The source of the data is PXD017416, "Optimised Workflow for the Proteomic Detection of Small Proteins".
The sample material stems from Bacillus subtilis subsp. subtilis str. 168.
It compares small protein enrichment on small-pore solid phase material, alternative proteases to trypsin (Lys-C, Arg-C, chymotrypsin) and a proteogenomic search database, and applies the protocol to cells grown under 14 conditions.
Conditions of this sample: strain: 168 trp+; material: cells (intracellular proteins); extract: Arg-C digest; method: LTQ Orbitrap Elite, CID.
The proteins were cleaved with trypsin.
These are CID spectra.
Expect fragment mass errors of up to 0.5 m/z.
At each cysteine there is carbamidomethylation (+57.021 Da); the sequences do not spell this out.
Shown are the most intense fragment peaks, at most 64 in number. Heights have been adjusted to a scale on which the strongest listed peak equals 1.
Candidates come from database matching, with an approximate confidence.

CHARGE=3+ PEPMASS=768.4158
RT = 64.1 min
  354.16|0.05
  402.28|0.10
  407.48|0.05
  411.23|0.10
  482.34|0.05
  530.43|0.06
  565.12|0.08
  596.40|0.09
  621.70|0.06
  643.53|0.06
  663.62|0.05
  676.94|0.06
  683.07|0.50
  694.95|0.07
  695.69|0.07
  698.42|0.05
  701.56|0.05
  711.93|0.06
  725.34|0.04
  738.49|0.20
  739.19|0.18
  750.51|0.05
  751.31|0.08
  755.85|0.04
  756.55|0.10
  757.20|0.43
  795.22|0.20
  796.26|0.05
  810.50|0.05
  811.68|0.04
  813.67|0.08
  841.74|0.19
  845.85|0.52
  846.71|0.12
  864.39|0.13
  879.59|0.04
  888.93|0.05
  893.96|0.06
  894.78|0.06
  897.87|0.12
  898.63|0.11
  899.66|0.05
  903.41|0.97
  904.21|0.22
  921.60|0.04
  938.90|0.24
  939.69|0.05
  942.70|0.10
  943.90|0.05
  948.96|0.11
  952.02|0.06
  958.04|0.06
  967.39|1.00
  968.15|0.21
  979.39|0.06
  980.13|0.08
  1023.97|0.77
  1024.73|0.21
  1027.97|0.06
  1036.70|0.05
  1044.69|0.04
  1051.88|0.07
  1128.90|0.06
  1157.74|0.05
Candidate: QEIGADTLSFLSVEGLLKGIGR
ID confidence: very strong, 99%
Modified residues: none; Elemental formula: C102H171N27O33; Theoretical neutral mass: 2302.2533 Da; Mass error: -12.0 ppm; Intensity explained: 62%; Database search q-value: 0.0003; Residues whose order the peaks leave open: Q1-E2, L8-S9, S12-V13, G21-R22
Annotated peaks: 402.28 = y4, 530.43 = y5, 643.53 = y6, 756.55 = y7, 813.67 = y8, 942.70 = y9, 1128.90 = y11, 565.12 = y11 2+, 621.70 = y12 2+, 694.95 = y13 2+, 795.22 = y15 2+, 845.85 = y16 2+, 903.41 = y17 2+, 938.90 = y18 2+, 967.39 = y19 2+, 1023.97 = y20 2+, 683.07 = y20 3+, 980.13 = b19 2+, 1036.70 = b20 2+, 411.23 = b4-NH3, 482.34 = b5-NH3, 596.40 = b6-H2O, 698.42 = b7-NH3, 810.50 = b8-H2O, 738.49 = y14 2+ or y7-H2O, 943.90 = y9 13C